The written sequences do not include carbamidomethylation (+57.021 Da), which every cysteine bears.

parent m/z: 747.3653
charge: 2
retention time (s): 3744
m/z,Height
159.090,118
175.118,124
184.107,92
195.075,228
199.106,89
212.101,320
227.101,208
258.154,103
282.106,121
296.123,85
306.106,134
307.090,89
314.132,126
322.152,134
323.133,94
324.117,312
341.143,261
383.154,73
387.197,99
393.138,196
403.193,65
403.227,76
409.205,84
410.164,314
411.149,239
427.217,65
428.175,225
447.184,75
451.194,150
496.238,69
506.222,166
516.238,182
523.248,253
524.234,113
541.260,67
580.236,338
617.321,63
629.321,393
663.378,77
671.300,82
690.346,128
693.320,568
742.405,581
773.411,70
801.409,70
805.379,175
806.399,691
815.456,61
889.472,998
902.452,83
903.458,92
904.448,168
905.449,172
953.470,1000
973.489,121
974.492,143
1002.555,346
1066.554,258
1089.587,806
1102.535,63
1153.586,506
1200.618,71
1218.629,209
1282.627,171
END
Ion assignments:
- 953.470: y(7)
- 889.472: y(7)-CH4SO
- 1089.587: y(9)-CH4SO
- 806.399: y(6)
- 742.405: y(6)-CH4SO
- 693.320: y(5)
- 1153.586: y(9)
- 629.321: y(5)-CH4SO
- 1002.555: y(8)-CH4SO
- 580.236: y(4)
- 212.101: b(2)
- 410.164: b(4)-H2O
- 324.117: b(3)-NH3
- 341.143: b(3)
- 1066.554: y(8)
- 523.248: b(5)-H2O
- 411.149: b(4)-NH3
- 195.075: b(2)-NH3
- 428.175: b(4)
- 1218.629: y(10)-CH4SO
- 227.101: int(PE)
- 516.238: y(4)-CH4SO
- 1282.627: y(10)
- 451.194: y(3)
- 322.152: y(2)
- 690.346: y(11) 2+
- 314.132: int(PES)
- 175.118: y(1)
- 524.234: b(5)-NH3
- 258.154: y(2)-CH4SO
- 387.197: y(3)-CH4SO
- 323.133: b(3)-H2O
- 184.107: a(2)
- 199.106: int(PE-CO)
- 296.123: int(PES-H2O)
- 671.300: b(6)-NH3
- 801.409: b(7)
- 773.411: a(7)
- 541.260: b(5)
- 427.217: int(PESL)
Putative peptide: NPESLFLLEEM[Oxidation]R (firm, 99%)
Mods: oxidation on M11 | Elemental formula: C65H104N16O22S | Precursor error: -4.8 ppm | Intensity explained: 81% | Bonds covered: 11 of 11 | Measured neutral mass: 1492.716 Da | Order taken from the database: none

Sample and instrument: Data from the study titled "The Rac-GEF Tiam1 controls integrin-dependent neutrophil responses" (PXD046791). This sample is of Mus musculus origin. Sample details: material: neutrophils; treatment: fMLP; bait GST-Rac1-G15A; extract: GST-Rac1-G15A pull-down, high-pH reversed-phase fractions. Enzyme: trypsin. Instrument and fragmentation method: Orbitrap Fusion Lumos, HCD.